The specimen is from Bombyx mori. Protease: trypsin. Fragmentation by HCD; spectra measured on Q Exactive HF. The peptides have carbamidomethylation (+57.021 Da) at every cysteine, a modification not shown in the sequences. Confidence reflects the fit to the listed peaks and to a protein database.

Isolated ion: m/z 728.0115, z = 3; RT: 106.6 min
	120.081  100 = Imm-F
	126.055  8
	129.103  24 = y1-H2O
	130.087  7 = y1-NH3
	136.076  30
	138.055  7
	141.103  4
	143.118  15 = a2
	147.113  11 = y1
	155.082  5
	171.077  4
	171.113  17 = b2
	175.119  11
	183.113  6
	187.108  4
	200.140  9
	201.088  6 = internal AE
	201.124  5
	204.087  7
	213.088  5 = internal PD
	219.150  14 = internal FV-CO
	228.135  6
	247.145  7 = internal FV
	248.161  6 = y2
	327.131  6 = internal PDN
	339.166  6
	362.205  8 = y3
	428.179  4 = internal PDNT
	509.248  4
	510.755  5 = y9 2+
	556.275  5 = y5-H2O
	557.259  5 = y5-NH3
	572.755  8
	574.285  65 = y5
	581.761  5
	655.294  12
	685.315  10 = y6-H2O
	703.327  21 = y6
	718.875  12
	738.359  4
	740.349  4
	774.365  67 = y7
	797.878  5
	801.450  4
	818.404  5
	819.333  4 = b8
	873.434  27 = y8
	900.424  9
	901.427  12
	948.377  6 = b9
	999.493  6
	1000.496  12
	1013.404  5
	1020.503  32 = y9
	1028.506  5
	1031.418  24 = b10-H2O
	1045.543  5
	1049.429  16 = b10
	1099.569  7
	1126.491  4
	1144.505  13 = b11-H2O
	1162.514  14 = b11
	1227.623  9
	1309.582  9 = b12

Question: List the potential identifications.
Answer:
1. VASTETDDETIFVAEPDNTK (confidence 0.99)